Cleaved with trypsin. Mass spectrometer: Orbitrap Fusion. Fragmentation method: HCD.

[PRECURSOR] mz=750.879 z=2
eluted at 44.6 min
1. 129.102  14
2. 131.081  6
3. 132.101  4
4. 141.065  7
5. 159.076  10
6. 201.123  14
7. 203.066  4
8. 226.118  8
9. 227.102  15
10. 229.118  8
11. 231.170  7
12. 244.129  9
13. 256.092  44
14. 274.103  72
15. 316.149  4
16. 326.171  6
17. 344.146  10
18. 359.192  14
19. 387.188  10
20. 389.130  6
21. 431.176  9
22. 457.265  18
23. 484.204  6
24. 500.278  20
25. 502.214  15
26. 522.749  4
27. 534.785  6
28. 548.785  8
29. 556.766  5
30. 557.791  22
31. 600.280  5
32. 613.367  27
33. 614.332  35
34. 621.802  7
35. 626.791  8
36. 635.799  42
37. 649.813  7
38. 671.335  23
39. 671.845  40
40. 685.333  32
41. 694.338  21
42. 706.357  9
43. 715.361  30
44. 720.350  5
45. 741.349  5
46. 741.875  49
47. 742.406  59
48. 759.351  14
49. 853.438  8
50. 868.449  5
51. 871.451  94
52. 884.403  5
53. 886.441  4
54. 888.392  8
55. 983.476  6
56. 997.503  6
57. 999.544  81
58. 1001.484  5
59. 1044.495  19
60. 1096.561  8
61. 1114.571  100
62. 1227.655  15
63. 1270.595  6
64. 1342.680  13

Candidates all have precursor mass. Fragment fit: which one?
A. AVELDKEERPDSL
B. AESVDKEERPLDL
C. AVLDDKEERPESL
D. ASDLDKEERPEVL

Selected: D, ASDLDKEERPEVL. Matched b and y ions stand at 3 for A, 17 for B, 3 for C and 26 for D.

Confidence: 99%
Ions assigned:
- 131.081: a2
- 132.101: y1
- 141.065: b2-H2O
- 159.076: b2
- 201.123: int(DL-CO)
- 203.066: int(SD)
- 227.102: int(PE)
- 229.118: int(DL)
- 231.170: y2
- 244.129: int(DK)
- 256.092: b3-H2O
- 274.103: b3
- 316.149: int(SDL)
- 326.171: int(PEV)
- 344.146: int(DLD)
- 359.192: a4
- 387.188: b4
- 431.176: int(SDLD)
- 457.265: y4
- 484.204: b5-H2O
- 500.278: y8++
- 502.214: b5
- 522.749: b9++
- 548.785: y9-H2O++
- 557.791: y9++
- 613.367: y5
- 614.332: y10++
- 626.791: b11-H2O++
- 635.799: b11++
- 671.845: y11++
- 685.333: b12++
- 706.357: y12-H2O++
- 715.361: y12++
- 741.875: prec-H2O++
- 742.406: y6
- 759.351: b7
- 853.438: y7-H2O
- 871.451: y7
- 888.392: b8
- 999.544: y8
- 1044.495: b9
- 1096.561: y9-H2O
- 1114.571: y9
- 1227.655: y10
- 1270.595: b11
- 1342.680: y11